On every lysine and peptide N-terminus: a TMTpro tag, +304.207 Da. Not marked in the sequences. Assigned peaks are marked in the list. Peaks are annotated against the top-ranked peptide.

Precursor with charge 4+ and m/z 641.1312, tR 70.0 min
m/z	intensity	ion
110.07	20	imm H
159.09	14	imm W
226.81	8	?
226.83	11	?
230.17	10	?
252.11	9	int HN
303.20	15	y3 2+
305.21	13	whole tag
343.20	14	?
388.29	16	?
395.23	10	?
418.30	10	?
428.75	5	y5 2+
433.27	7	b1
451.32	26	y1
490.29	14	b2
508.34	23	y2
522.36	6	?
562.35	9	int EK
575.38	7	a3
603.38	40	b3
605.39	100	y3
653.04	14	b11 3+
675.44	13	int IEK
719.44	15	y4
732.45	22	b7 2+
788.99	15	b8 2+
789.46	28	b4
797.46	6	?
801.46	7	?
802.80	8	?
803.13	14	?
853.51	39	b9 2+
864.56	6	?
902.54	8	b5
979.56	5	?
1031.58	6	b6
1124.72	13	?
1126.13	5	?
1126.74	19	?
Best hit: QGIWIEKLEHNPGK
Assignment confidence: 0.99
Elemental formula: C99[13C]21H192N24[15N]6O30
Precursor error: +0.4 ppm
Intensity explained: 73%
Observed mass: 2560.496 Da

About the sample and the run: Protease used: trypsin. The spectra were recorded on Orbitrap Fusion Lumos.